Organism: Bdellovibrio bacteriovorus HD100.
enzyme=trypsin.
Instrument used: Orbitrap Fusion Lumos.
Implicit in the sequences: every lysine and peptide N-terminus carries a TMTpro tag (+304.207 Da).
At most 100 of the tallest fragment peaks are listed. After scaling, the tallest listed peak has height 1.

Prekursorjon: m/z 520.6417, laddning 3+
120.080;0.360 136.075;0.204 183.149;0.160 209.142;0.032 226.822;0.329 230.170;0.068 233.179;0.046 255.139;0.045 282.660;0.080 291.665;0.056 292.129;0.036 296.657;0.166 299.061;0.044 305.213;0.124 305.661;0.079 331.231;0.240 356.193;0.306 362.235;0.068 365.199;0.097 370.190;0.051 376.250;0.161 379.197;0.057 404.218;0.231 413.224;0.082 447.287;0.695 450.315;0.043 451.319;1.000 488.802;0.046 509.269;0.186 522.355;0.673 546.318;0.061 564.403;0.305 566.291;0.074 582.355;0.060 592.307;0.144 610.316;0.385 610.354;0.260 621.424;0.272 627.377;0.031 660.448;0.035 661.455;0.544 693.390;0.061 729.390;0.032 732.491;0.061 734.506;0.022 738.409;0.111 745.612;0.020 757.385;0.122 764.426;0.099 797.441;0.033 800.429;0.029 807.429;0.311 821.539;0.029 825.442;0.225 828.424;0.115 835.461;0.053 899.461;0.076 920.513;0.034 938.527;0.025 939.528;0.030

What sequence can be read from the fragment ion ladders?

The precursor has m/z 520.6417 and charge 3+, which gives a neutral mass of 1558.903 Da.

Take water plus a proton (19.018) as the start and read the y series from the C-terminus:
y1 451.319: +432.301 = K(+304.21)
y2 564.403: +113.084 = L/I
y3 661.455: +97.052 = P
y4 732.491: +71.036 = A
MH+ exceeds the last y ion by 827.42, corresponding to an unresolved gap

Series: b; read from: N-terminus; start: a proton (1.007):
b1 362.235: +361.228 = G with the terminal +304.21
b2 509.269: +147.034 = M(+15.99)
b3 610.316: +101.047 = T
b4 757.385: +147.069 = F
b5 828.424: +71.039 = A
b6 899.461: +71.037 = A
Step from the final b ion to the whole peptide (MH+ - H2O): 642.44 = an unresolved gap

Matched to GM(+15.99)TFAAPIK, 1558.904 Da calc. Note that the steps do not separate L from I.

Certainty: 0.99
Assigned peaks: 120.080 = Imm-F, 305.213 = cleaved tag, 331.231 = y3(2+), 362.235 = b1, 451.319 = y1, 509.269 = b2, 546.318 = b3-64, 564.403 = y2, 592.307 = b3-18, 610.316 = b3, 661.455 = y3, 693.390 = b4-64, 729.390 = a4, 732.491 = y4, 757.385 = b4, 764.426 = b5-64, 800.429 = a5, 828.424 = b5, 835.461 = b6-64, 899.461 = b6